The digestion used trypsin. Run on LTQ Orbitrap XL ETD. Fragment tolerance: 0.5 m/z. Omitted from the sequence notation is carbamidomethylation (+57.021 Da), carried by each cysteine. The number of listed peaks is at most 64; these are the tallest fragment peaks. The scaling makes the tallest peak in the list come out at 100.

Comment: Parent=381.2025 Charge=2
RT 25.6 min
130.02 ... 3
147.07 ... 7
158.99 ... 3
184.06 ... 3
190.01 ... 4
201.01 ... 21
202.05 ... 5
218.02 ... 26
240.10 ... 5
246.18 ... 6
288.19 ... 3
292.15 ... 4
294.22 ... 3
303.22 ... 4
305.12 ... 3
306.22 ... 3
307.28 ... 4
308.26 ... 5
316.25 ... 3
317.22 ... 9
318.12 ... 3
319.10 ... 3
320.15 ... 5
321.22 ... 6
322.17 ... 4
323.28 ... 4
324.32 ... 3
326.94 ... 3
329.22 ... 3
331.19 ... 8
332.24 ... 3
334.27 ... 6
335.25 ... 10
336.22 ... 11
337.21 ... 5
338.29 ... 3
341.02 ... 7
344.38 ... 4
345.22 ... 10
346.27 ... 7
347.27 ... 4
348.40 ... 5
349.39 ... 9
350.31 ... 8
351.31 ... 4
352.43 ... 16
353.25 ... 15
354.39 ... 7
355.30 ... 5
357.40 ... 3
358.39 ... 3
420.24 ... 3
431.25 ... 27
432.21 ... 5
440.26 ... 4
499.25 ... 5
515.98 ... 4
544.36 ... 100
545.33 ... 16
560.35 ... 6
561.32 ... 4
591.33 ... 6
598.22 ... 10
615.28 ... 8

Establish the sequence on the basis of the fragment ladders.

Precursor record: m/z 381.2025 | charge 2+ | neutral mass 760.390 Da.

In the y series, reading runs from the C-terminus and begins at water plus a proton (19.018):
y1 147.07: +128.05 = K/Q
y2 246.18: +99.11 = V
y3 317.22: +71.04 = A
y4 431.25: +114.03 = N
y5 544.36: +113.11 = L/I
Whole peptide (MH+) minus the last y ion: 217.04 = a gap consistent with C(+57.02) + G

The b series is read from the N-terminus and starts from a proton (1.007):
b2 218.02: +217.01 = a gap consistent with C(+57.02) + G
b3 331.19: +113.17 = L/I
b 615.28: +284.09 = a gap consistent with F + H, or H + M(+15.99), or K/Q + R
From the final b ion to the full peptide (MH+, water subtracted): 128.11 = K/Q

What the steps support is [217.01 Da]LNAV(K/Q); they leave the rest open. Mass does not tell L from I, so L stands for either.

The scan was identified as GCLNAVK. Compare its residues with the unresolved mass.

- GC(cam): calculated 217.052, observed 217.01
The peptide's calculated mass is 760.390 Da.

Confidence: 0.99
Annotated peaks: 544.36 y5; 431.25 y4; 218.02 b2; 201.01 b2-NH3; 545.33 y5 iso1; 598.22 b6-NH3; 317.22 y3; 615.28 b6; 331.19 b3; 147.07 y1; 246.18 y2; 432.21 y4 iso1; 190.01 a2; 303.22 a3